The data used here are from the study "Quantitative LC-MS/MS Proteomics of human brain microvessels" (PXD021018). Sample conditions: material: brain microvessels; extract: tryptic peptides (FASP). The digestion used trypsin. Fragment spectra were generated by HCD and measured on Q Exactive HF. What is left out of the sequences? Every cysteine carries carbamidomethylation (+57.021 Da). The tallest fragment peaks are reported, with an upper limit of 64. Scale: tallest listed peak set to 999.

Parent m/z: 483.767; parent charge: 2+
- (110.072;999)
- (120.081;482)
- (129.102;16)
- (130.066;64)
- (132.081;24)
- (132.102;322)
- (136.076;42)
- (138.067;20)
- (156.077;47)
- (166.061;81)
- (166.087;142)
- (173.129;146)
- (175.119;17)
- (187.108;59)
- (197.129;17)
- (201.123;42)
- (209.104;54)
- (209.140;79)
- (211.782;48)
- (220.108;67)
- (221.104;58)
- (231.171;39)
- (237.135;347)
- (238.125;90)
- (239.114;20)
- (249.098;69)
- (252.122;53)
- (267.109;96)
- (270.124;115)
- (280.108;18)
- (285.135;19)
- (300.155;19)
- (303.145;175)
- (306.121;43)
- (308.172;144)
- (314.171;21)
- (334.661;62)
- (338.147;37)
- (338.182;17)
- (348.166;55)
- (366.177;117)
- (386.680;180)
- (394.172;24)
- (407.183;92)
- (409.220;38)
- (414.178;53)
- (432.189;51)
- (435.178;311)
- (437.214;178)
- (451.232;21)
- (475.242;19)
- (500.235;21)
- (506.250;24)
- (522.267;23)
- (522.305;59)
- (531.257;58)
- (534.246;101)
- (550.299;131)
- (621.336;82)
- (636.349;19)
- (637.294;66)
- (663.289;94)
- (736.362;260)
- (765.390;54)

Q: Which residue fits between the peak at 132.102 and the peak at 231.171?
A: The observed gap, 99.069, agrees with the residue mass of valine (V), 99.068.

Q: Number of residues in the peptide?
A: 9 amino acid residues.

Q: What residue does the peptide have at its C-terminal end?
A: It is leucine or isoleucine (L/I).

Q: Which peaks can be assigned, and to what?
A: {"Imm-H": 110.072, "b2": 237.135, "y1": 132.102, "b7": 736.362, "b4": 437.214, "b3": 308.172, "b5": 550.299, "b6": 621.336, "a2": 209.140, "a5": 522.305, "internal-HA": 209.104, "y2": 231.171, "a4": 409.220, "internal-HAE": 338.147, "internal-HAEL": 451.232, "internal-AEL": 314.171, "internal-LAD": 300.155}

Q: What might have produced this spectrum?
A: {"VHAELADVL": "very high"}